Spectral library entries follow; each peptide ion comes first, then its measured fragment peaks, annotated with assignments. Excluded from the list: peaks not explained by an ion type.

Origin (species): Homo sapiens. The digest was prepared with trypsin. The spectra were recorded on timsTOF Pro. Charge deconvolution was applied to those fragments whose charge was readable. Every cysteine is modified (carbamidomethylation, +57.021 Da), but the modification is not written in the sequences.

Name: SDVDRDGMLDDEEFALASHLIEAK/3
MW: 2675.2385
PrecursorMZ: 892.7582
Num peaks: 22
314.172 16 int IEA
434.748 10 y8^2+
460.268 7 y4
491.284 10 y9^2+
526.805 6 y10^2+
573.260 9 b5
600.342 16 y11^2+
674.761 9 b12^2+
688.287 10 b6
797.455 19 y7
868.491 18 y8
876.359 7 b8
981.579 19 y9
1052.615 10 y10
1199.689 8 y11
1230.061 5 b22^2+
1265.574 6 b23^2+
1348.533 5 b12
1477.565 14 b13
1677.665 9 b15-H2O
2216.991 8 b20
2676.260 100 prec
Conf.: almost certain, 99%